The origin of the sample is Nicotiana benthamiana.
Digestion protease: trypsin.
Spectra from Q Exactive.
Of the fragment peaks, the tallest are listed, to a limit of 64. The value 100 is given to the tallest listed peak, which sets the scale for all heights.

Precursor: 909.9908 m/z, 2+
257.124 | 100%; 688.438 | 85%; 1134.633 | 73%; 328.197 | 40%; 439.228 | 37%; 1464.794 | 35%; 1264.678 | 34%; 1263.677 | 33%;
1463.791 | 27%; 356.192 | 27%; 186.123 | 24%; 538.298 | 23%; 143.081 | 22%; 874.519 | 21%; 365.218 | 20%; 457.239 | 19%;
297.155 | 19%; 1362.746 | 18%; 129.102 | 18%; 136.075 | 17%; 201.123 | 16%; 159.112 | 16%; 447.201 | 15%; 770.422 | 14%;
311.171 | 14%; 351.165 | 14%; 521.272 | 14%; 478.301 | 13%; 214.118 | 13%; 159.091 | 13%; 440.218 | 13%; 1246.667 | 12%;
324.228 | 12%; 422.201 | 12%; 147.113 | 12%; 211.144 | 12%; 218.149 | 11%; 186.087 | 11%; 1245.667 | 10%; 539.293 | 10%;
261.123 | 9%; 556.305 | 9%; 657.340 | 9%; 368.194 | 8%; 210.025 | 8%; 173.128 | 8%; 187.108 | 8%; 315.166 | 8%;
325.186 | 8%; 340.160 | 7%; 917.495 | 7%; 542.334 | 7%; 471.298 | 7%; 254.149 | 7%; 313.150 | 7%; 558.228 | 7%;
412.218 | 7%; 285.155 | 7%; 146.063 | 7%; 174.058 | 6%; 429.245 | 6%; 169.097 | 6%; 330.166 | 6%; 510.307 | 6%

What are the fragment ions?
147.113 y1 +K; 218.149 y2 +A; 365.218 y3 +F; 478.301 y4 +L; 688.438 y6 +PL; 874.519 y7 +W; 1134.633 y9 +PY; 1263.677 y10 +E; 1362.746 y11 +V; 1463.791 y12 +T; 143.081 b2 +AA; 257.124 b3 +N; 356.192 b4 +V; 457.239 b5 +T; 556.305 b6 +V; 129.102 y1-H2O; 201.123 y2-NH3; 1245.667 y10-H2O; 439.228 b5-H2O; 440.218 b5-NH3; 538.298 b6-H2O; 328.197 a4; 429.245 a5; 186.087 int AN; 186.123 int NV-CO; 211.144 int PL; 214.118 int NV; 261.123 int PY; 285.155 int ANV; 297.155 int NVT-H2O; 315.166 int NVT; 324.228 int PLL; 330.166 int TVE; 447.201 int PYW; 471.298 int PLLF; 510.307 int WPLL; 542.334 int PLLFA; 657.340 int PYWPL; 770.422 int PYWPLL; 136.075 immonium Y; 159.091 immonium W; 1246.667 y10-H2O iso1; 1264.678 y10 iso1; 1464.794 y12 iso1

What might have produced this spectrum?
* AANVTVEPYWPLLFAK - secure, 99%

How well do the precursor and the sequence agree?
-2.5 ppm, based on a calculated m/z of 909.9931.

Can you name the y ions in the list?
y1, y2, y3, y4, y6, y7, y9, y10, y11 and y12.

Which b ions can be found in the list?
b2, b3, b4, b5 and b6.